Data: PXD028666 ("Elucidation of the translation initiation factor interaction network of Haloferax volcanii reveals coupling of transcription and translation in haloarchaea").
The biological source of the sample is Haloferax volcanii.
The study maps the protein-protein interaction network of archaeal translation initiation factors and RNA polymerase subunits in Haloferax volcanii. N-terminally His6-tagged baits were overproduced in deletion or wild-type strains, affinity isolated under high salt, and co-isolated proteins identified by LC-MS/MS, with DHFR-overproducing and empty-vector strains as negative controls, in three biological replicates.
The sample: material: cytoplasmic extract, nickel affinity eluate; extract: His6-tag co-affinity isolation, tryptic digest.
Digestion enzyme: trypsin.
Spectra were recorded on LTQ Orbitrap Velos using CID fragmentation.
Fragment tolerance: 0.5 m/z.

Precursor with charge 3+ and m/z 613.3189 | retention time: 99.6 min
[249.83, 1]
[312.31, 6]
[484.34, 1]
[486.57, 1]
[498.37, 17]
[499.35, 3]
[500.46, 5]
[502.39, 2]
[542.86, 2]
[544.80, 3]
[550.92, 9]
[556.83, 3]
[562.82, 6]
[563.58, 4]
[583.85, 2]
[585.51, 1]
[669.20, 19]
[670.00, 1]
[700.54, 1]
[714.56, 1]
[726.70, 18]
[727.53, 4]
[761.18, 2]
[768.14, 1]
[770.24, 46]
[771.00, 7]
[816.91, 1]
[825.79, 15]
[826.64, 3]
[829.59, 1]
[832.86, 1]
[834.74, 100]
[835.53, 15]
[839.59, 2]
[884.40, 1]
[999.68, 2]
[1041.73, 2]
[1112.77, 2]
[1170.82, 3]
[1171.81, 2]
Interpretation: AVESDLVERLLDGEHR [0.99]
Modified residues: none | Chemical formula: C77H128N24O28 | Error: +1.0 ppm | Share of listed intensity explained: 79% | Bond coverage: 9 of 15 | Protein's organism: Haloferax volcanii | Stretches of unproven order: A1-V2, L6-V7, E8-R9, L11-D12, G13-E14, H15-R16
Ion assignments:
312.31 y2
498.37 y4
499.35 y4 M+1
500.46 b9^2+
502.39 b5
550.92 y14-18^3+
562.82 y9^2+
669.20 y11^2+
726.70 y12^2+
761.18 y13-18^2+
770.24 y13^2+
825.79 y14-18^2+
834.74 y14^2+
839.59 y7
999.68 b9
1112.77 b10